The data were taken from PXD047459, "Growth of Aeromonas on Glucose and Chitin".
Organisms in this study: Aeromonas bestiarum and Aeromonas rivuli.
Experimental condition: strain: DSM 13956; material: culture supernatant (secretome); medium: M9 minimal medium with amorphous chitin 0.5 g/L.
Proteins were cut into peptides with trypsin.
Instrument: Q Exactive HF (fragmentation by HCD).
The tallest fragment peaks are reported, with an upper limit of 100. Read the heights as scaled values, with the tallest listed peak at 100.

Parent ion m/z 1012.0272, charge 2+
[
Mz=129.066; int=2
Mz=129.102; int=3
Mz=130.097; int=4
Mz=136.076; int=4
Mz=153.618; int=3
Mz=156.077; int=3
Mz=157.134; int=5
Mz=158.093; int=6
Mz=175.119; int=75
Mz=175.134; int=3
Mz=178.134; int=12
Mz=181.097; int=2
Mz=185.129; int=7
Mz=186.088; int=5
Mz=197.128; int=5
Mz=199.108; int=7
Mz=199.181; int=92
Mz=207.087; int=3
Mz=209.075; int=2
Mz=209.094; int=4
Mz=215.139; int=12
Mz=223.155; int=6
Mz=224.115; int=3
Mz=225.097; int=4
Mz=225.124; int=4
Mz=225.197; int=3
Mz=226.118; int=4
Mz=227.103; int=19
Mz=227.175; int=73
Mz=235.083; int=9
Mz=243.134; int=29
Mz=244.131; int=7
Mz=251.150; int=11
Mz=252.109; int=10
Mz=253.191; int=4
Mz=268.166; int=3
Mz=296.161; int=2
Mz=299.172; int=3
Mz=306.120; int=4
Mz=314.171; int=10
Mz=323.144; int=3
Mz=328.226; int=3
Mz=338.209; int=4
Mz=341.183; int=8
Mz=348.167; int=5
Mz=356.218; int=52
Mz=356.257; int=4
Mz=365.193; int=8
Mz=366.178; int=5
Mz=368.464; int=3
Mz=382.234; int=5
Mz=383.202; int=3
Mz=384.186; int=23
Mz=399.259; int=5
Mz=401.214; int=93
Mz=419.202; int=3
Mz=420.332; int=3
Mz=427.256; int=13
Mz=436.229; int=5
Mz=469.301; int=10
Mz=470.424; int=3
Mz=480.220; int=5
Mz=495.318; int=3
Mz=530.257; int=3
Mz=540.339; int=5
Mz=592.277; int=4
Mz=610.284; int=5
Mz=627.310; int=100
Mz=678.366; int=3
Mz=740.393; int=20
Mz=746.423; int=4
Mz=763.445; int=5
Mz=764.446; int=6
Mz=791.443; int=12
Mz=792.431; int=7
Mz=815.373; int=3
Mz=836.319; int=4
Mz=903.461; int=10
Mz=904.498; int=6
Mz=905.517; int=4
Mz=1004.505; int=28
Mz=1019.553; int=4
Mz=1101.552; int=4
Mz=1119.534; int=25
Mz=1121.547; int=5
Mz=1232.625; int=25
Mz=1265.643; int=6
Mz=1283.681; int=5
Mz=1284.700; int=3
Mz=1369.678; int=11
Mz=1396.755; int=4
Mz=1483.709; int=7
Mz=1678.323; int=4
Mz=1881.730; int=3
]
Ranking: {"IIELANHLDTYIPEPER": 0.99}
Mods: none | Formula: C91H143N23O29 | Calculated monoisotopic mass: 2022.0422 Da | Precursor mass error: -1.2 ppm | Share of listed intensity explained: 83% | Bonds covered: 14 of 16 | Observed mass: 2022.040 Da
Peak labels: 175.119 is y1, 401.214 is y3, 530.257 is y4, 627.310 is y5, 740.393 is y6, 903.461 is y7, 1004.505 is y8, 1119.534 is y9, 1232.625 is y10, 1369.678 is y11, 1483.709 is y12, 227.175 is b2, 356.218 is b3, 469.301 is b4, 540.339 is b5, 791.443 is b7, 1019.553 is b9, 1396.755 is b12, 158.093 is y1-NH3, 383.202 is y3-H2O, 384.186 is y3-NH3, 610.284 is y5-NH3, 338.209 is b3-H2O, 1265.643 is b11-H2O, 199.181 is a2, 328.226 is a3, 763.445 is a7, 157.134 is internal-LA-CO, 185.129 is internal-LA, 186.088 is internal-AN, 199.108 is internal-PE-CO, 209.094 is internal-PE-H2O, 215.139 is internal-IE-CO, 223.155 is internal-HL-CO, 224.115 is internal-NH-CO, 225.124 is internal-IE-H2O, 227.103 is internal-PE, 243.134 is internal-IE, 251.150 is internal-HL, 252.109 is internal-NH, 296.161 is internal-ELA-H2O, 299.172 is internal-LAN, 314.171 is internal-ELA, 323.144 is internal-ANH, 365.193 is internal-NHL, 366.178 is internal-HLD, 427.256 is internal-IELA, 436.229 is internal-LANH, 480.220 is internal-NHLD, 136.076 is immonium Y